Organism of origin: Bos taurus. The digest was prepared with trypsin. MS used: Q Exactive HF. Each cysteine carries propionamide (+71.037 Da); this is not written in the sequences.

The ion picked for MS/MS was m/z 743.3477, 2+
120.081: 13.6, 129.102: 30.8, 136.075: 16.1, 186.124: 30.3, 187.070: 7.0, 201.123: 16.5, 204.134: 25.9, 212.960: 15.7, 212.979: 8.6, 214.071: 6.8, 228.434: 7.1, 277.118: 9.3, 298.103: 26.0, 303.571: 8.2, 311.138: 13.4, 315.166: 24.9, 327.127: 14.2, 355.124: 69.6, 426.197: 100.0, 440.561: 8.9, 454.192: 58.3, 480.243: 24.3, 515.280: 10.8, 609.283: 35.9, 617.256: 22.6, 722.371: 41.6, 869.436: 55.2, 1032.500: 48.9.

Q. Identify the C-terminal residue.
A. That is lysine (K).

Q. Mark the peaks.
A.
* 120.081 = immonium F
* 129.102 = y(1)-H2O
* 136.075 = immonium Y
* 186.124 = y(2)-H2O
* 187.070 = EG internal
* 204.134 = y(2)
* 277.118 = EF internal
* 298.103 = b(3)
* 311.138 = YF internal
* 315.166 = y(3)-H2O
* 327.127 = a(4)
* 355.124 = b(4)
* 426.197 = a(5)
* 454.192 = b(5)
* 480.243 = y(4)
* 609.283 = y(5)
* 617.256 = b(6)
* 722.371 = y(6)
* 869.436 = y(7)
* 1032.500 = y(8)

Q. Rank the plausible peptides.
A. [-17.0265]-QEGGVYFIEFEGK
Conf.: 99%

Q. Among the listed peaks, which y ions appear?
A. y2, y4, y5, y6, y7 and y8.

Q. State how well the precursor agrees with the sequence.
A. The computed m/z is 743.3485; the error is therefore -1.0 ppm.

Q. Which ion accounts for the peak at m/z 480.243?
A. The signal at m/z 480.243 is annotated y(4): the last 4 residues (FEGK), charge 1+.